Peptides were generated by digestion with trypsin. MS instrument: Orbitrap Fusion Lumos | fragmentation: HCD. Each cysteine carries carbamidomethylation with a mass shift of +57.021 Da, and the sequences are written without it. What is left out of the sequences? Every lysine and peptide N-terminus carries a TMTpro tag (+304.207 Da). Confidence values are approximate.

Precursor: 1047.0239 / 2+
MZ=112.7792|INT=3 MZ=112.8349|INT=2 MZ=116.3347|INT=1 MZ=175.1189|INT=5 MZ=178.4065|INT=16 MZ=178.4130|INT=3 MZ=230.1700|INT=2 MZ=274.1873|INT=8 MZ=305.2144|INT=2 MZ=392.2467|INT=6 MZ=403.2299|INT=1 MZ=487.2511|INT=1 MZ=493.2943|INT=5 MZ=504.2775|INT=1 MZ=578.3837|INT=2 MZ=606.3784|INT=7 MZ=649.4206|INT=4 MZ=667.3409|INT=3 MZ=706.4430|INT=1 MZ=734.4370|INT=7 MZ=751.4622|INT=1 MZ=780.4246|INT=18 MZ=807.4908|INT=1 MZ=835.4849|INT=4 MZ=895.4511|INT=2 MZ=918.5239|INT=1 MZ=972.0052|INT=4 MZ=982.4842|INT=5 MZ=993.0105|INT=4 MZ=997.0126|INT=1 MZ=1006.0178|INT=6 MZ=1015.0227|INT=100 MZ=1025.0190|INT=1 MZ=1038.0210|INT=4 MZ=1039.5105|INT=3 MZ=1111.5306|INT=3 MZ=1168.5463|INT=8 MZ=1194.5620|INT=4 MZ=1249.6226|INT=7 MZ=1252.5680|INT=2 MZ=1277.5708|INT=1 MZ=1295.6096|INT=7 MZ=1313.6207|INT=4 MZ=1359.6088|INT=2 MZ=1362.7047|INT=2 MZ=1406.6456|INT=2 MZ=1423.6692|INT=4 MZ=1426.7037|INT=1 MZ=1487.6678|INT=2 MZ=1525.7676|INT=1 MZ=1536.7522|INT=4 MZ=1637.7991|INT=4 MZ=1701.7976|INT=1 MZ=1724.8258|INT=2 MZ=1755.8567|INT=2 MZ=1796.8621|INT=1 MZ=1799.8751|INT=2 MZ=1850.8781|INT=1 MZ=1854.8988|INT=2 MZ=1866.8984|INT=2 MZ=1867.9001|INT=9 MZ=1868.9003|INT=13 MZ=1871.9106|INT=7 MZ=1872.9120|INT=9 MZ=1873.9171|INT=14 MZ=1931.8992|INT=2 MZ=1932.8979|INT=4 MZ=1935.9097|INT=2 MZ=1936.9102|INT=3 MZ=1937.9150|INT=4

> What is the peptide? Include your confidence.
STLQTM(ox)ESDIYTEVR (secure, 99%)

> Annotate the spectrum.
1015.0227 [precursor-CH4SO(2+)] | 780.4246 [y6] | 274.1873 [y2] | 734.4370 [b4] | 606.3784 [b3] | 1249.6226 [b9-CH4SO] | 1295.6096 [b9-H2O] | 392.2467 [b1] | 493.2943 [b2] | 982.4842 [y8] | 175.1189 [y1] | 1038.0210 [precursor-H2O(2+)] | 835.4849 [b5] | 1423.6692 [y12-CH4SO] | 1637.7991 [y14-CH4SO] | 1194.5620 [y10-CH4SO] | 1313.6207 [b9] | 1536.7522 [y13-CH4SO] | 667.3409 [y5] | 1111.5306 [y9] | 578.3837 [a3] | 1359.6088 [y11] | 305.2144 [whole tag] | 1362.7047 [b10-CH4SO] | 895.4511 [y7] | 1487.6678 [y12] | 1755.8567 [b13-CH4SO] | 807.4908 [a5] | 403.2299 [y3] | 504.2775 [y4] | 1426.7037 [b10] | 918.5239 [b6-CH4SO] | 487.2511 [y4-NH3] | 1701.7976 [y14] | 706.4430 [a4] | 1525.7676 [b11-CH4SO]

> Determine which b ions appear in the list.
b1, b2, b3, b4, b5, b9 and b10.

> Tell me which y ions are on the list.
y1, y2, y3, y4, y5, y6, y7, y8, y9, y11, y12 and y14.

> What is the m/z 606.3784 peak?
m/z 606.3784: b3, the first 3 residues (STL), charge 1+.

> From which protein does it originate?
Cytoskeleton-associated protein 4 (CKAP4, Q07065), residues 312 to 326.